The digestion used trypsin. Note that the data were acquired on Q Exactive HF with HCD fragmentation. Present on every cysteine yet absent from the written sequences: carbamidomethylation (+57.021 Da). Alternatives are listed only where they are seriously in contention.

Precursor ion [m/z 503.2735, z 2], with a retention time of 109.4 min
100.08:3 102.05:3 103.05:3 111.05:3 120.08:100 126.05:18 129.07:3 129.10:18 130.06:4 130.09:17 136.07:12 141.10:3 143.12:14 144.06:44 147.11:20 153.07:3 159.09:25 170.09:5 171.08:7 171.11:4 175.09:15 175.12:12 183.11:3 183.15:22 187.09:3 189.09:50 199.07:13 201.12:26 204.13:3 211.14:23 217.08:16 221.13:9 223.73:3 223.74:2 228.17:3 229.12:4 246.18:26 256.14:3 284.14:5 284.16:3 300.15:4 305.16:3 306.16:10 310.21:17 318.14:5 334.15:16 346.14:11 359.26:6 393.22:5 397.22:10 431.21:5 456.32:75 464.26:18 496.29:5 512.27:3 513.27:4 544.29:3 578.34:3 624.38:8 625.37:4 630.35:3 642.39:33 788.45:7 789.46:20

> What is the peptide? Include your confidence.
DTFWPIVK, almost certain, 99%

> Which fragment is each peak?
147.11 = y1+ | 246.18 = y2+ | 359.26 = y3+ | 456.32 = y4+ | 642.39 = y5+ | 789.46 = y6+ | 217.08 = b2+ | 129.10 = y1-H2O+ | 130.09 = y1-NH3+ | 228.17 = y2-H2O+ | 625.37 = y5-NH3+ | 199.07 = b2-H2O+ | 346.14 = b3-H2O+ | 189.09 = a2+ | 183.15 = internal PI-CO | 211.14 = internal PI | 256.14 = internal WP-CO | 284.14 = internal WP | 306.16 = internal FW-CO | 310.21 = internal PIV | 334.15 = internal FW | 397.22 = internal WPI | 431.21 = internal FWP | 496.29 = internal WPIV | 544.29 = internal FWPI | 120.08 = Imm-F | 159.09 = Imm-W

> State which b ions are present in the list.
b2.

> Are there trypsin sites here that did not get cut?
No missed cleavages.

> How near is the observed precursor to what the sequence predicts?
With a calculated m/z of 503.2738, the error comes to -0.7 ppm.

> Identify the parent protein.
Thioredoxin F1, chloroplastic (At3g02730, Q9XFH8, Arabidopsis thaliana), residues 76 to 83 (shared; other genes: 3).